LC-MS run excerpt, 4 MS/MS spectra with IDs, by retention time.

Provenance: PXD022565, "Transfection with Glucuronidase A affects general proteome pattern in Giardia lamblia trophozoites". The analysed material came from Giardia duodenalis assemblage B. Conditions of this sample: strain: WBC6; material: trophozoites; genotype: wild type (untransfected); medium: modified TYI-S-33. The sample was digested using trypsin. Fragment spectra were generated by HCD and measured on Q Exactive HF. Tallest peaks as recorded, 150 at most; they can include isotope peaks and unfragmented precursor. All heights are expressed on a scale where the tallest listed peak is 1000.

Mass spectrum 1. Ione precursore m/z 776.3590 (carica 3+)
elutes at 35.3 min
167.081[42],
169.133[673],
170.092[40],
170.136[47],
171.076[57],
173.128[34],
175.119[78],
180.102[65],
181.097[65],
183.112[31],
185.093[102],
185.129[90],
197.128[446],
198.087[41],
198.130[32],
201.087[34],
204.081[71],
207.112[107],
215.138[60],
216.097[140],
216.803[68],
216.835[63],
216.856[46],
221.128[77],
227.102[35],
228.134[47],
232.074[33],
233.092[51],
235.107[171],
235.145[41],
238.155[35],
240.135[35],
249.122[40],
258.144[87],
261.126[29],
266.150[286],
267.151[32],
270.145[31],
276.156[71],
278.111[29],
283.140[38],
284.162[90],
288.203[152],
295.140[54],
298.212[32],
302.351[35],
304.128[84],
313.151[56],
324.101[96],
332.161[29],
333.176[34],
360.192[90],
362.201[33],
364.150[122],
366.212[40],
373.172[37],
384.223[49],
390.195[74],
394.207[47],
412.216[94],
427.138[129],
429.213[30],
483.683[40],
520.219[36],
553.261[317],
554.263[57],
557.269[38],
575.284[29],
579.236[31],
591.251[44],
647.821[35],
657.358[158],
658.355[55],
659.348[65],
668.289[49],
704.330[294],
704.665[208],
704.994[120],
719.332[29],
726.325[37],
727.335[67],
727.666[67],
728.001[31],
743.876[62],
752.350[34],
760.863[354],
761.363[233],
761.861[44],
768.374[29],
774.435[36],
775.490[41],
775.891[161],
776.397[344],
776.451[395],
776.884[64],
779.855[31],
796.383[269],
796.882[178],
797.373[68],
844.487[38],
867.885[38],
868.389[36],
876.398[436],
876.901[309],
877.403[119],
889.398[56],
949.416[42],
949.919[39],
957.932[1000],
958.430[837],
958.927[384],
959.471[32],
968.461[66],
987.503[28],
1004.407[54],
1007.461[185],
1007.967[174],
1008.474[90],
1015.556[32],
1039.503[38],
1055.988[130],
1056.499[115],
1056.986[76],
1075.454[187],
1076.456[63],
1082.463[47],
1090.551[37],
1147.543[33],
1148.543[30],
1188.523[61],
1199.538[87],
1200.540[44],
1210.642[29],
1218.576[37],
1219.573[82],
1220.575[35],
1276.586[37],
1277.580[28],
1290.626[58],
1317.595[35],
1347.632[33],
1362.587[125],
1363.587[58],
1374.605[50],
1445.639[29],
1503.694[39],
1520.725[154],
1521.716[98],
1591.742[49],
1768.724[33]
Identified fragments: 276.156 -> y2 +EK, 390.195 -> y3 +N, 553.261 -> y4 +Y, 668.289 -> y5 +D, 1082.463 -> y8 +REE, 647.821 -> y10(2+) +VL, 1520.725 -> y12 +PE, 760.863 -> y12(2+), 1591.742 -> y13 +A, 796.383 -> y13(2+), 876.398 -> y14(2+) +C[Carbamidomethyl], 957.932 -> y15(2+) +Y, 1007.461 -> y16(2+) +V, 1055.988 -> y17(2+) +P, 704.330 -> y17(3+), 216.097 -> b3 +AGS, 313.151 -> b4 +P, 412.216 -> b5 +V, 575.284 -> b6 +Y, 258.144 -> y2-18, 373.172 -> y3-17, 1503.694 -> y12-17, 752.350 -> y12-17(2+), 867.885 -> y14-17(2+), 949.416 -> y15-17(2+), 198.087 -> b3-18, 295.140 -> b4-18, 394.207 -> b5-18, 557.269 -> b6-18, 384.223 -> a5, 266.150 -> int(SPV-18), 284.162 -> int(SPV), 360.192 -> int(PVY), 520.219 -> int(PVYC[Carbamidomethyl]), 267.151 -> int(SPV-18) isotope, 554.263 -> y4 isotope, 704.665 -> y17(3+) isotope, 704.994 -> y17(3+) 2nd isotope, 761.363 -> y12(2+) isotope, 761.861 -> y12(2+) 2nd isotope, 796.882 -> y13(2+) isotope, 868.389 -> y14-17(2+) isotope, 876.901 -> y14(2+) isotope, 877.403 -> y14(2+) 2nd isotope, 949.919 -> y15-17(2+) isotope, 958.430 -> y15(2+) isotope, 958.927 -> y15(2+) 2nd isotope, 1007.967 -> y16(2+) isotope, 1008.474 -> y16(2+) 2nd isotope, 1056.499 -> y17(2+) isotope, 1521.716 -> y12 isotope
Candidate sequences:
1. AGSPVYC[Carbamidomethyl]APEVLREEDYNEK as its M+1 isotope [99%]
Formula: C100H152N26O36S | Protein: non-specific serine/threonine protein kinase (QR46_3555, A0A132NQZ6) | Residues: 182-201

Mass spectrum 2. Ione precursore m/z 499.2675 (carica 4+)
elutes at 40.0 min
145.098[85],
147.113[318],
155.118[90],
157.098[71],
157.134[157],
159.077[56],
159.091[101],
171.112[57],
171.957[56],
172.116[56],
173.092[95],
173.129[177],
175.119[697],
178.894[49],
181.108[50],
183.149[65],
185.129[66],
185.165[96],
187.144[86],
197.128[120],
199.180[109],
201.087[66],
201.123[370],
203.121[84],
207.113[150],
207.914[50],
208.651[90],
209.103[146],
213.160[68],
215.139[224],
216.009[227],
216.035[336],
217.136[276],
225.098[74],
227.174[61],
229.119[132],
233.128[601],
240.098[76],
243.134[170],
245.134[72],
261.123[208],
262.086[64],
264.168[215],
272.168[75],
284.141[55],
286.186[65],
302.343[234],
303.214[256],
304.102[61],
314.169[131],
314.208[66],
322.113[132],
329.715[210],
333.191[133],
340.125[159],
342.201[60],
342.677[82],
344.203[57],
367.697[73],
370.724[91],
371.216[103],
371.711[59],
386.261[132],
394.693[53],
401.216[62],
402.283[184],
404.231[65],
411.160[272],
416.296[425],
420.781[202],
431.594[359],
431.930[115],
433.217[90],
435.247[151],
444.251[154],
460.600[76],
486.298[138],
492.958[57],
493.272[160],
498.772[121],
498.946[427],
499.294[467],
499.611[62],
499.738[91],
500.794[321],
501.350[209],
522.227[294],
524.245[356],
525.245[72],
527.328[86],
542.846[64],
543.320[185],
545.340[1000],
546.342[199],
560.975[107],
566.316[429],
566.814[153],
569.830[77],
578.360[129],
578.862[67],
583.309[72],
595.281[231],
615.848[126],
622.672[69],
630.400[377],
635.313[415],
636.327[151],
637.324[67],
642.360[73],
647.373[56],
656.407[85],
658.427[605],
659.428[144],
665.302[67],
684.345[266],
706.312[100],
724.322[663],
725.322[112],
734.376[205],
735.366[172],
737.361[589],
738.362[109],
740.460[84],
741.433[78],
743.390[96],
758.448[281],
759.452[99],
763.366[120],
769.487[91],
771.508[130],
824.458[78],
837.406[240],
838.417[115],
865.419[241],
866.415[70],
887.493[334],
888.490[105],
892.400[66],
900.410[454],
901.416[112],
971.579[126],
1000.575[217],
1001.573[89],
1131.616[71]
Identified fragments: 175.119 -> y1 +R, 303.214 -> y2 +K, 402.283 -> y3 +V, 501.350 -> y4 +V, 630.400 -> y5 +E, 758.448 -> y6 +Q, 887.493 -> y7 +E, 444.251 -> y7(2+), 1000.575 -> y8 +L, 1131.616 -> y9 +M, 566.316 -> y9(2+), 615.848 -> y10(2+) +V, 560.975 -> y14(3+), 261.123 -> b6(2+), 763.366 -> b8 +EI, 286.186 -> y2-17, 741.433 -> y6-17, 370.724 -> y6-18(2+), 371.216 -> y6-17(2+), 435.247 -> y7-18(2+), 837.406 -> b16-17(2+), 314.169 -> int(AEI), 342.201 -> int(EIV), 522.227 -> int(PSHAE), 635.313 -> int(PSHAEI), 566.814 -> y9(2+) isotope, 759.452 -> y6 isotope, 888.490 -> y7 isotope, 1001.573 -> y8 isotope
Candidate sequences:
1. GAPSHAEIVMLEQEVVKR as its M+1 isotope [99%]
Formula: C86H145N25O27S

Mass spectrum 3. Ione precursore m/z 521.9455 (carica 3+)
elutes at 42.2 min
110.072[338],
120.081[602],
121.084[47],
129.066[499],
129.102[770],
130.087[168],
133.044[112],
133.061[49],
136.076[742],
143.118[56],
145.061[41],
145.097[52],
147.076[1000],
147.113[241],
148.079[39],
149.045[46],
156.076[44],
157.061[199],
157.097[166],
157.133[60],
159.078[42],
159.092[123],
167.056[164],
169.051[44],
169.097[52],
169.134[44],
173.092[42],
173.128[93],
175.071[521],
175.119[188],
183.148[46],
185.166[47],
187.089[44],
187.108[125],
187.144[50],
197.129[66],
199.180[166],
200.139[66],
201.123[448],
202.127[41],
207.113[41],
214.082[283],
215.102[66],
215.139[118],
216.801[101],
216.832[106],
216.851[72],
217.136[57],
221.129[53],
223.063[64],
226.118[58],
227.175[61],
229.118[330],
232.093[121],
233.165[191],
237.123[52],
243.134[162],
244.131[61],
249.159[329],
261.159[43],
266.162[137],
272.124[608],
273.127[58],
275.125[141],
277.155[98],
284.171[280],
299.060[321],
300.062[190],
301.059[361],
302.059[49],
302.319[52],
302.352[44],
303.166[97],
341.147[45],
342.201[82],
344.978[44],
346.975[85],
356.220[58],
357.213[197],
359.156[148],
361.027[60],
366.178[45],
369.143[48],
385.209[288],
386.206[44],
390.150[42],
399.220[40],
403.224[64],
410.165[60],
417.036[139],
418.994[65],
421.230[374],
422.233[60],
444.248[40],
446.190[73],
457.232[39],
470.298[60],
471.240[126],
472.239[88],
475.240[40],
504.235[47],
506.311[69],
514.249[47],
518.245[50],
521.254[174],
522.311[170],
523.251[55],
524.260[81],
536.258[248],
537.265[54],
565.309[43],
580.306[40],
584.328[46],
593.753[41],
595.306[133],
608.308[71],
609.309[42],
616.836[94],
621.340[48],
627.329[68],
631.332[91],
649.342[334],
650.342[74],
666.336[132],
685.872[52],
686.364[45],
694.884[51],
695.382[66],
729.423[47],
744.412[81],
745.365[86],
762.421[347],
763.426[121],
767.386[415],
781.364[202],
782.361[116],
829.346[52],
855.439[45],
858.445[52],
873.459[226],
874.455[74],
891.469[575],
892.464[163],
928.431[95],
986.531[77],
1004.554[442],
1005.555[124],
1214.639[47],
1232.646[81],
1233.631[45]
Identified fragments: 147.113 -> y1 +K, 284.171 -> y2 +H, 421.230 -> y3 +H, 536.258 -> y4 +D, 649.342 -> y5 +I, 762.421 -> y6 +I, 891.469 -> y7 +E, 1004.554 -> y8 +I, 616.836 -> y10(2+) +DI, 694.884 -> y12(2+) +GV, 175.071 -> b2 +SS, 232.093 -> b3 +G, 446.190 -> b5 +VD, 129.102 -> y1-18, 130.087 -> y1-17, 266.162 -> y2-18, 518.245 -> y4-18, 631.332 -> y5-18, 744.412 -> y6-18, 873.459 -> y7-18, 685.872 -> y12-18(2+), 686.364 -> y12-17(2+), 157.061 -> b2-18, 214.082 -> b3-18, 147.076 -> a2, 226.118 -> int(SGV-18), 244.131 -> int(SGV), 272.124 -> int(GVD), 342.201 -> int(DII), 356.220 -> int(IIE), 359.156 -> int(SGVD), 366.178 -> int(IDH), 385.209 -> int(GVDI), 390.150 -> int(DHH), 110.072 -> immonium H, 148.079 -> a2 isotope, 273.127 -> int(GVD) isotope, 422.233 -> y3 isotope, 537.265 -> y4 isotope, 650.342 -> y5 isotope, 695.382 -> y12(2+) isotope, 763.426 -> y6 isotope, 1005.555 -> y8 isotope
Candidate sequences:
1. SSGVDIIEIIDHHK as its M+1 isotope [99%]
Formula: C68H111N19O23 | Protein: inorganic diphosphatase (QR46_0271, A0A132P034) | Residues: 428-441

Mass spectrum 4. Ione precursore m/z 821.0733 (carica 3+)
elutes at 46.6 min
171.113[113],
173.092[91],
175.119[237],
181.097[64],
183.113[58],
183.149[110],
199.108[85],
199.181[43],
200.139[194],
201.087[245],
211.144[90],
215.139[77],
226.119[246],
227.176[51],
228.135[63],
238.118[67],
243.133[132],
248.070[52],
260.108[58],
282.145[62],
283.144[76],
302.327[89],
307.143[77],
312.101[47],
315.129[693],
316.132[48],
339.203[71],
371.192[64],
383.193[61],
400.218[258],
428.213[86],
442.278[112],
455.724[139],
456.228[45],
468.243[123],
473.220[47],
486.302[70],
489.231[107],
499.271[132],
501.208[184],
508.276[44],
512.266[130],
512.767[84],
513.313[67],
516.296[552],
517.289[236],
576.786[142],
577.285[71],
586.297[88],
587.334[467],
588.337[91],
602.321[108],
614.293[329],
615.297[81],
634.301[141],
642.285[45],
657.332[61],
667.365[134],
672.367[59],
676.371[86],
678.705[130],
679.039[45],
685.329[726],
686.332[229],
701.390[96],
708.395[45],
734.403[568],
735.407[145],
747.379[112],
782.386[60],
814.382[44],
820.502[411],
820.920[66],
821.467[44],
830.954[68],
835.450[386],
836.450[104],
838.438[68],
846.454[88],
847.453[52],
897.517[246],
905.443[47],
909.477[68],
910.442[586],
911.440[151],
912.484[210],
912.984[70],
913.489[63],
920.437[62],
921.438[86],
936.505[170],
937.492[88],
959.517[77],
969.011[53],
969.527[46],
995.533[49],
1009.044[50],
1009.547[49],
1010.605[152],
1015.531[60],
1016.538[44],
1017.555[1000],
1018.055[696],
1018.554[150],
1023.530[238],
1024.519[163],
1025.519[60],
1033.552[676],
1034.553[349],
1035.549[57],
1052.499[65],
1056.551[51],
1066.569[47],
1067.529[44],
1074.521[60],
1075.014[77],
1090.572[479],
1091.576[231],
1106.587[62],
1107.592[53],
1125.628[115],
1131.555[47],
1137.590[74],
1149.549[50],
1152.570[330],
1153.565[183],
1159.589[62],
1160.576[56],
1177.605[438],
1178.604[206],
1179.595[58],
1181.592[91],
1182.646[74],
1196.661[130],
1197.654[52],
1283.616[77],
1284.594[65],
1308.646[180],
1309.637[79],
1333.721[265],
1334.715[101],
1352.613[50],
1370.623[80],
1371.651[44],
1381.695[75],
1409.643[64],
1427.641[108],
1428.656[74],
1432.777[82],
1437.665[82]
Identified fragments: 175.119 -> y1 +R, 516.296 -> y4 +PMI, 587.334 -> y5 +A, 734.403 -> y6 +F, 835.450 -> y7 +T, 936.505 -> y8 +T, 1033.552 -> y9 +P, 1090.572 -> y10 +G, 1177.605 -> y11 +S, 1308.646 -> y12 +M, 501.208 -> b4, 614.293 -> b5 +I, 685.329 -> b6 +A, 782.386 -> b7 +P, 910.442 -> b8 +Q, 455.724 -> b8(2+), 1023.530 -> b9 +I, 512.266 -> b9(2+), 1152.570 -> b10 +E, 576.786 -> b10(2+), 1283.616 -> b11 +M, 499.271 -> y4-17, 1015.531 -> y9-18, 508.276 -> y9-18(2+), 1159.589 -> y11-18, 1160.576 -> y11-17, 1409.643 -> b13-18, 586.297 -> a5, 657.332 -> a6, 995.533 -> a9, 171.113 -> int(PT-28), 181.097 -> int(PT-18), 199.108 -> int(PT), 215.139 -> int(IE-28), 226.119 -> int(PQ), 243.133 -> int(IE), 339.203 -> int(PQI), 371.192 -> int(QIE), 468.243 -> int(PQIE), 456.228 -> b8(2+) isotope, 512.767 -> b9(2+) isotope, 577.285 -> b10(2+) isotope, 588.337 -> y5 isotope, 615.297 -> b5 isotope, 686.332 -> b6 isotope, 735.407 -> y6 isotope, 836.450 -> y7 isotope, 911.440 -> b8 isotope, 1016.538 -> y9-18 isotope, 1034.553 -> y9 isotope, 1035.549 -> y9 2nd isotope, 1091.576 -> y10 isotope, 1153.565 -> b10 isotope, 1178.604 -> y11 isotope
Candidate sequences:
1. AYEHIAPQIEMSGPTTFAPMIR as its M+1 isotope [99%]
Formula: C110H170N28O32S2